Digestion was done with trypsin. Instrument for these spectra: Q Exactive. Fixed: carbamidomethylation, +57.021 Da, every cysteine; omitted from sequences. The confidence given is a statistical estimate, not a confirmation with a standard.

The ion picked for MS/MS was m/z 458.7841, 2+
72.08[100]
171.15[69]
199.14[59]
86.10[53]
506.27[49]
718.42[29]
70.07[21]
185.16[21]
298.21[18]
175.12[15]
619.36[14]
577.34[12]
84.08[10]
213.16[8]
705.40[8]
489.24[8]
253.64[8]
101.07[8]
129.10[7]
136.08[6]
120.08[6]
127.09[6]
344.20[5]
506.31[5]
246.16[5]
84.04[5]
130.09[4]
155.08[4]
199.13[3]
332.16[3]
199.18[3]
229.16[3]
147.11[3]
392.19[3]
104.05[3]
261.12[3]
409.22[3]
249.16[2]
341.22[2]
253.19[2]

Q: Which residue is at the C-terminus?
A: Arginine, symbol R.

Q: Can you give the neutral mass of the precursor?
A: With 1.00728 as the proton mass, (m/z − 1.00728) × 2 = 915.554 Da.

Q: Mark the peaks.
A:
- y1 +R, 175.12
- y2 +A, 246.16
- y3 +Y, 409.22
- y4 +P, 506.27
- y4²⁺, 253.64
- y5 +I, 619.36
- y6 +V, 718.42
- b2 +VV, 199.14
- b3 +V, 298.21
- y3-NH3, 392.19
- y4-NH3, 489.24
- a2, 171.15
- int(VI-CO), 185.16
- int(VI), 213.16
- int(PY), 261.12
- int(PYA), 332.16
- Imm-P, 70.07
- Imm-V, 72.08
- Imm-L/I, 86.10
- Imm-Y, 136.08

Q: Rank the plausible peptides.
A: VVVIPYAR
Certainty: high